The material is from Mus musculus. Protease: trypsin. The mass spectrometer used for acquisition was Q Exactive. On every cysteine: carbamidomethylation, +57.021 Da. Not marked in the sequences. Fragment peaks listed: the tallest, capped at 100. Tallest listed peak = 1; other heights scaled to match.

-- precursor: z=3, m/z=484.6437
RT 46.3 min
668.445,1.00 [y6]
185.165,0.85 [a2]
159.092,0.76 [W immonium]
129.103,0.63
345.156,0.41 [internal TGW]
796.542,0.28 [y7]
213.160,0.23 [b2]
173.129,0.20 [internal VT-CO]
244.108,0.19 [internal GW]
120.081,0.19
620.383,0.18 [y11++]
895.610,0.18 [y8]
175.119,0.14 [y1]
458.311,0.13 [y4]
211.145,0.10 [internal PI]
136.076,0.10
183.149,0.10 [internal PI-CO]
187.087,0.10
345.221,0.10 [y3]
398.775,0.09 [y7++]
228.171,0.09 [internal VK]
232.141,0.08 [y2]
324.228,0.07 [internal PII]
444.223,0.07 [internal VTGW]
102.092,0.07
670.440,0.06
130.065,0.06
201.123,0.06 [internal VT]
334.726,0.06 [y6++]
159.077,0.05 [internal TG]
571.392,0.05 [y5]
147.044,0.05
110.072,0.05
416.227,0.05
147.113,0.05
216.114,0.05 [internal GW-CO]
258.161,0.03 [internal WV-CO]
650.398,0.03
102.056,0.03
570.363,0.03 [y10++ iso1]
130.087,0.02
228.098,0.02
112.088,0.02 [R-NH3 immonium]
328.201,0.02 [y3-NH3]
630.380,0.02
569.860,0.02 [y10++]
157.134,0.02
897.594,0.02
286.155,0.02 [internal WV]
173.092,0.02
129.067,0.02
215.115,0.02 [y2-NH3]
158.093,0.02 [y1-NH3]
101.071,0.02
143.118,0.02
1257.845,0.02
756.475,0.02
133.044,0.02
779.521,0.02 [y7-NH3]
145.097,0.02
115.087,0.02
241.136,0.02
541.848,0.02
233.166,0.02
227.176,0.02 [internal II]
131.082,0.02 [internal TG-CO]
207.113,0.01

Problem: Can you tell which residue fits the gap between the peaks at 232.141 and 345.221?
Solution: The spacing comes out at 113.080. That corresponds to leucine or isoleucine (L/I), residue mass 113.084.

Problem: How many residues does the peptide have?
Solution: 13 residues in total.

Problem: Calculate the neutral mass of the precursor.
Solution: Mass (neutral) 1450.909 Da, computed as (m/z − 1.00728) × 3.

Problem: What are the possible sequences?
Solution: LVTGWVKPIIIGR
Confidence: very strong, 99%
Other contenders: none

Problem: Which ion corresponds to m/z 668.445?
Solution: m/z 668.445 is identified as y6, representing the last 6 residues (PIIIGR), charge 1+.

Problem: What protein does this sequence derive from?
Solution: Isocitrate dehydrogenase [NADP] cytoplasmic (Idh1, O88844), residues 120 to 132.

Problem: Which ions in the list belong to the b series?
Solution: b2.